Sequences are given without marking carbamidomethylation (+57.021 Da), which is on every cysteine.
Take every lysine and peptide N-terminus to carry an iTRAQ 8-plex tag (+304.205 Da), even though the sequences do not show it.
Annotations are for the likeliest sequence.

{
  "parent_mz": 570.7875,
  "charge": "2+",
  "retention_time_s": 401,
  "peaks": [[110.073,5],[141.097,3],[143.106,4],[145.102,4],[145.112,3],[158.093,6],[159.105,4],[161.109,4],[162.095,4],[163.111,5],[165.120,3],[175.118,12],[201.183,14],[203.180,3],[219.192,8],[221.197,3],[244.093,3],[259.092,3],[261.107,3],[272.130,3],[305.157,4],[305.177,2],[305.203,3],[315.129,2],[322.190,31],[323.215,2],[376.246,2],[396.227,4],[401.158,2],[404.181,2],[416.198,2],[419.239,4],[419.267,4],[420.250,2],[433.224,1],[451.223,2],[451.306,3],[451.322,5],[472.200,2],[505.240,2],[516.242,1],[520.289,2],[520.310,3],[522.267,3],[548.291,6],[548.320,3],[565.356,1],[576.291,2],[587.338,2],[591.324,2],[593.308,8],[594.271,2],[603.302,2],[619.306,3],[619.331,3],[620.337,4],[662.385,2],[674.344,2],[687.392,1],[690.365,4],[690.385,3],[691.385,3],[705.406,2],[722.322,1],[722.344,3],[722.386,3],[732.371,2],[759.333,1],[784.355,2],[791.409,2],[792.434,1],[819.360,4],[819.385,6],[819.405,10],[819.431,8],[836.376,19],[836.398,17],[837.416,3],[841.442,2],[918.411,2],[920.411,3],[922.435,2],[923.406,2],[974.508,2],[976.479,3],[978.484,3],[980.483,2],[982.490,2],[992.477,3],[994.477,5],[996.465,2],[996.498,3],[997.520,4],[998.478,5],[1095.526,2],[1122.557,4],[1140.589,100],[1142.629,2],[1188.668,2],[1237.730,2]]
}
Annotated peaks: 158.093 = y1-NH3 | 175.118 = y1 | 305.157 = y2-NH3 | 322.190 = y2 | 401.158 = internal EAAE | 419.267 = b1 | 433.224 = y3-H2O | 451.223 = y3 | 505.240 = y4-NH3 | 520.310 = a2 | 522.267 = y4 | 548.291 = b2 | 576.291 = y5-NH3 | 591.324 = a3 | 593.308 = y5 | 619.331 = b3 | 690.365 = b4 | 722.344 = y6 | 791.409 = a5 | 819.405 = b5 | 1140.589 = p
Possible identities:
1. NEAAEFR (confidence 99%)
Elemental formula: C42[13C]7H77N14[15N]O16 | Theoretical neutral mass: 1139.5878 Da | Explained intensity: 44% | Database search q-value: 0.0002

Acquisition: The sample is from Arachis hypogaea. Recorded for this sample: run type: fraction series; material: shell; extract: high-pH reversed-phase peptide fraction; itraq channels: mixed treatment conditions. Digest: trypsin. The measurements were made on TripleTOF 5600.